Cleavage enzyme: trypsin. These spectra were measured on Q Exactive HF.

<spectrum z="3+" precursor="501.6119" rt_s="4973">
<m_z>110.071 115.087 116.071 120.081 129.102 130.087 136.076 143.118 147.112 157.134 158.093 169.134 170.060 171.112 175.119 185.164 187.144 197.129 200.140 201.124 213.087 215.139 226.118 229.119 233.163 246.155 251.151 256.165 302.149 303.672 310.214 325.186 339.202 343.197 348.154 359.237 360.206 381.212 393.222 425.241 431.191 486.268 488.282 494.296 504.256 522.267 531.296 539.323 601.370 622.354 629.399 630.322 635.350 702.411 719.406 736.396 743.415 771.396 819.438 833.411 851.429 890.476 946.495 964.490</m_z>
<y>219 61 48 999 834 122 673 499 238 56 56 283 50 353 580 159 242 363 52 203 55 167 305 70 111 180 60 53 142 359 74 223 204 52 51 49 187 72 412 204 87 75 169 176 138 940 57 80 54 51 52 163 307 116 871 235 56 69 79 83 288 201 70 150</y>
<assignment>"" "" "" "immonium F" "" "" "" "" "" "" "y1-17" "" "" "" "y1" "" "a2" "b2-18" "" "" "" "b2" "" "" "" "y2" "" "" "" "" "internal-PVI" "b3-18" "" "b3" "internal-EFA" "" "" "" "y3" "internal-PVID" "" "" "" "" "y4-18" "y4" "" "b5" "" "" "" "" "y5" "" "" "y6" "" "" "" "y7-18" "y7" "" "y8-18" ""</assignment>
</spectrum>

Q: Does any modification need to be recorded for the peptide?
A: No modification to report.

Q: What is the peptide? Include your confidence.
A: ITQPVIDTLEFAR
Reliability: secure, 99%
Likely interfering peptide: GLIPQLFSK, 2+, precursor 501.80. Ions: 147.112 (y1), 171.112 (b2), 381.212 (y3), 494.296 (y4), 622.354 (y5), 719.406 (y6)